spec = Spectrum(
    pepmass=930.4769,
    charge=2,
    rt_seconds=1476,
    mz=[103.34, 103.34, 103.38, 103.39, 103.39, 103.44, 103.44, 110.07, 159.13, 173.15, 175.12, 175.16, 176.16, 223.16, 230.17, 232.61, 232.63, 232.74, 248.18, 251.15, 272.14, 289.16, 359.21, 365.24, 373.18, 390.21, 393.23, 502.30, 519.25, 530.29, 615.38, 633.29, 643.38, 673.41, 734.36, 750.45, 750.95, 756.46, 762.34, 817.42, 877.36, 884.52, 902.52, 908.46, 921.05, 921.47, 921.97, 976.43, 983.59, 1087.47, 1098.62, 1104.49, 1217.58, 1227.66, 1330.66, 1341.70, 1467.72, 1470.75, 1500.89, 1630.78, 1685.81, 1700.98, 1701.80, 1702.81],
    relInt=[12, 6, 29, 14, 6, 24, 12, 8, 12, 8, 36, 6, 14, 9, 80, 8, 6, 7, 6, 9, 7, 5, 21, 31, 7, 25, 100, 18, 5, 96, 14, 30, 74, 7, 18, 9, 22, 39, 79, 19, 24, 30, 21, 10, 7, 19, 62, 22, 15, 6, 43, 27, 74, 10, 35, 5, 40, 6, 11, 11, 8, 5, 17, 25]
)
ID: (tmt)-YHILQVDENETNR
Assignment confidence: confident
Modifications: a TMT 6/10/11-plex tag on the N-terminus
Chemical formula: C77[13C]4H127N22[15N]O27
Theoretical neutral mass: 1858.9376 Da
Error: +0.9 ppm
Backbone bonds with an ion: 12 of 12
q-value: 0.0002
From protein: Universal stress protein (DQK91_14310, A0A6P1ZG32)
Protein positions: 47-59
Measured neutral mass: 1858.939 Da
What each peak is: 110.07 = immonium H; 175.12 = y1; 223.16 = internal HI-28; 230.17 = intact tag; 251.15 = internal HI; 272.14 = y2-17; 289.16 = y2; 365.24 = a1; 373.18 = y3-17; 390.21 = y3; 393.23 = b1; 502.30 = a2; 519.25 = y4; 530.29 = b2; 615.38 = a3; 633.29 = y5; 643.38 = b3; 734.36 = y12^2; 756.46 = b4; 762.34 = y6; 877.36 = y7; 884.52 = b5; 921.47 = p-18^2; 921.97 = p-17^2; 976.43 = y8; 983.59 = b6; 1087.47 = y9-17; 1098.62 = b7; 1104.49 = y9; 1217.58 = y10; 1227.66 = b8; 1330.66 = y11; 1341.70 = b9; 1467.72 = y12; 1470.75 = b10

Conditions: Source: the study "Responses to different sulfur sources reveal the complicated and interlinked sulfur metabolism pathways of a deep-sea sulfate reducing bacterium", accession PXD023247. Sample species: Oceanidesulfovibrio marinus. Recorded for this sample: run type: fraction series; strain: CS1; material: cells. Proteolysis: trypsin. How were the spectra acquired? On Q Exactive Plus, using HCD.